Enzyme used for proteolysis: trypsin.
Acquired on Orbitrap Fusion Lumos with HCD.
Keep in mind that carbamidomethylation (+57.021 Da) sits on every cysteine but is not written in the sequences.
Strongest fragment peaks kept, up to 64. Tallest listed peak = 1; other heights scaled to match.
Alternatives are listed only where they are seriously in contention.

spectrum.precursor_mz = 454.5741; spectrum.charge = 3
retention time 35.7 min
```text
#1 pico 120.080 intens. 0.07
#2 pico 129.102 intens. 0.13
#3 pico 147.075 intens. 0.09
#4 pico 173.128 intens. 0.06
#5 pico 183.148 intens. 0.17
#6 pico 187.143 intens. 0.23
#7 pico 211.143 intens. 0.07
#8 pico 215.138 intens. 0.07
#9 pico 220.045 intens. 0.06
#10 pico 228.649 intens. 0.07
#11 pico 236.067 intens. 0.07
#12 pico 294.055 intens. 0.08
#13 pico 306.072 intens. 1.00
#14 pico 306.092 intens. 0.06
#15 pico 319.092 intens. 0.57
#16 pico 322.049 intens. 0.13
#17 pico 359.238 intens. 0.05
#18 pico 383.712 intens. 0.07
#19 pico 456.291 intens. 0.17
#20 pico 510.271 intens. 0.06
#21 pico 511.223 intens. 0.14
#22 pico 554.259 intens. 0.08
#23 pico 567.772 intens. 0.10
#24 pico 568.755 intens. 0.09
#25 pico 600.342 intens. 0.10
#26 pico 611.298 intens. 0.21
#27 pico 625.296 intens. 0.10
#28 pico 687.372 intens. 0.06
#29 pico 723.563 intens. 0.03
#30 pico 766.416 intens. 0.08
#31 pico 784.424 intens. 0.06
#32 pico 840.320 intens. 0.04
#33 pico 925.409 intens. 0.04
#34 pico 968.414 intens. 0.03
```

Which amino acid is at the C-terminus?
The residue is arginine (R).

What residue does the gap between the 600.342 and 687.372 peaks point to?
The two peaks differ by 87.030; this matches serine (S), residue mass 87.032.

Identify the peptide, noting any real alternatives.
TLESFPSGSPAIR - almost certain, 99%

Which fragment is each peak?
120.08: immonium F | 187.14: a2+ | 215.14: b2+ | 228.65: y4++ | 359.24: y3+ | 383.71: y8-H2O++ | 456.29: y4+ | 600.34: y6+ | 687.37: y7+ | 766.42: y8-H2O+ | 784.42: y8+